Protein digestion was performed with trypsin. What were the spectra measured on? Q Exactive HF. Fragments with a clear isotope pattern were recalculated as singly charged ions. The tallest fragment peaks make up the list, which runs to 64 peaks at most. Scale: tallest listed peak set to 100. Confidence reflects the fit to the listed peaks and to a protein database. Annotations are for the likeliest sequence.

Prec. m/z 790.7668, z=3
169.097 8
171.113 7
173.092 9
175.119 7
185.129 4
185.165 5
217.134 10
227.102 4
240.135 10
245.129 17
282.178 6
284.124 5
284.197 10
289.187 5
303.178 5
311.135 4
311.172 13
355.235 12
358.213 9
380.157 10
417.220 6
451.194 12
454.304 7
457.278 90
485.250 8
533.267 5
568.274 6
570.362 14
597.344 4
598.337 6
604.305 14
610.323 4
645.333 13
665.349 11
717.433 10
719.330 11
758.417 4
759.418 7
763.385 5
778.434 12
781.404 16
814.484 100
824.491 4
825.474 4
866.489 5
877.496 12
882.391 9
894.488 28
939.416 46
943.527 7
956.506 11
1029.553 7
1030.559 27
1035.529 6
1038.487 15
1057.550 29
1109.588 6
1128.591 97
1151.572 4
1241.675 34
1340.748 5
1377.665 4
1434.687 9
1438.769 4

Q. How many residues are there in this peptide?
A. The peptide has 22 residues.

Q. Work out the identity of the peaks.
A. y3 +AAK at 289.187, y5 +PA at 457.278, y6 +I at 570.362, y7 +F at 717.433, y8 +P at 814.484, y9 +E at 943.527, y10 +S at 1030.559, b2 +TA at 173.092, b7 at 781.404, b8 +L at 894.488, b9 +Y at 1057.550, b10 +A at 1128.591, b11 +I at 1241.675, b12 +V at 1340.748, a8 at 866.489, a9 at 1029.553, int(PA) at 169.097, int(AI) at 185.129, int(PF-CO) at 217.134, int(EP) at 227.102, int(PAA) at 240.135, int(PF) at 245.129, int(AIV) at 284.197, int(PAAA) at 311.172, int(PFI) at 358.213, int(HLYA) at 485.250, int(PFIPAA) at 597.344

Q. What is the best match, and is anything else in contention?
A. TAMNLIHLYAIVSEPFIPAAAK
Match confidence: 99%

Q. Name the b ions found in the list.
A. b2, b7, b8, b9, b10, b11 and b12.